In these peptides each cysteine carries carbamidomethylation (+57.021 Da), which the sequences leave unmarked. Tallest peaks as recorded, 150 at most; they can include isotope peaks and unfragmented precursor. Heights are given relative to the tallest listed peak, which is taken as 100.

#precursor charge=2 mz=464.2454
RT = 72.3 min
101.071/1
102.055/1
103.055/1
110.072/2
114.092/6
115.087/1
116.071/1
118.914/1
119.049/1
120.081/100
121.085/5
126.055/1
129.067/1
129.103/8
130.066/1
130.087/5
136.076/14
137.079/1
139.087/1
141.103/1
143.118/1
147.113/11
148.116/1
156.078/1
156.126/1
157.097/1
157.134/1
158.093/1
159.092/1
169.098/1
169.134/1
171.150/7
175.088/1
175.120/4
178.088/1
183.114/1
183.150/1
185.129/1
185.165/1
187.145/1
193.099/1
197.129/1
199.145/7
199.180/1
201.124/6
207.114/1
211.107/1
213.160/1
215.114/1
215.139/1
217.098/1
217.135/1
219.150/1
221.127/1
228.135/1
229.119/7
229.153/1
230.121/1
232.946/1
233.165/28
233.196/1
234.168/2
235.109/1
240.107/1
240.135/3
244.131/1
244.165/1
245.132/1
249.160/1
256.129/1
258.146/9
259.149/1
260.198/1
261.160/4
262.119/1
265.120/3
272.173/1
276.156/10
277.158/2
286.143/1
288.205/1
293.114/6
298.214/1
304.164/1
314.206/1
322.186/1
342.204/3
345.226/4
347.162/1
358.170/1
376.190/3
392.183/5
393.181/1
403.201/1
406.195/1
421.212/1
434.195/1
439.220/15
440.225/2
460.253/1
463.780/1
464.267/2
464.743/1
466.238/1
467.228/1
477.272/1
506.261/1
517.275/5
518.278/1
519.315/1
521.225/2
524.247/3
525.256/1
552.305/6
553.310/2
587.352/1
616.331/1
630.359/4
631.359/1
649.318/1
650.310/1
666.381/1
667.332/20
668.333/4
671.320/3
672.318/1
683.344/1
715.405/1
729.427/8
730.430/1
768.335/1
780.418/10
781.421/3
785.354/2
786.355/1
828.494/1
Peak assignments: 147.113 (y1 +K) | 276.156 (y2 +E) | 439.220 (y3 +Y) | 552.305 (y4 +I) | 667.332 (y5 +D) | 780.418 (y6 +L) | 261.160 (b2 +FL) | 376.190 (b3 +D) | 129.103 (y1-H2O) | 130.087 (y1-NH3) | 258.146 (y2-H2O) | 421.212 (y3-H2O) | 649.318 (y5-H2O) | 650.310 (y5-NH3) | 233.165 (a2) | 201.124 (LD-CO internal) | 229.119 (LD internal) | 249.160 (IY-CO internal) | 265.120 (YE-CO internal) | 277.158 (IY internal) | 293.114 (YE internal) | 342.204 (LDI internal) | 392.183 (DIY internal) | 406.195 (IYE internal) | 521.225 (DIYE internal) | 102.055 (imm E) | 120.081 (imm F) | 136.076 (imm Y) | 121.085 (imm F isotope) | 137.079 (imm Y isotope) | 148.116 (y1 isotope) | 230.121 (LD internal isotope) | 234.168 (a2 isotope) | 259.149 (y2-H2O isotope) | 440.225 (y3 isotope) | 553.310 (y4 isotope) | 668.333 (y5 isotope) | 781.421 (y6 isotope)
Proposed sequence: FLDIYEK
Estimated confidence: 99%
Theoretical neutral mass: 926.4749 Da | Mass error: +1.4 ppm | Bond coverage: 6 of 6 | Order not fixed by the main ion series: none
Apparently also in the isolation window: VVVLGDIGR [z=2] - 175.120 (y1) | 199.145 (b2) | 298.214 (b3) | 345.226 (y3) | 460.253 (y4) | 517.275 (y5) | 630.359 (y6) | 729.427 (y7) | 828.494 (y8)

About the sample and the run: The sample was obtained from Bombyx mori. Sample details: material: whole animal; time: pupa, day 3 post-pupation; stage: pupa. The sample was digested using trypsin. Recorded with HCD fragmentation (instrument: Orbitrap Exploris 480).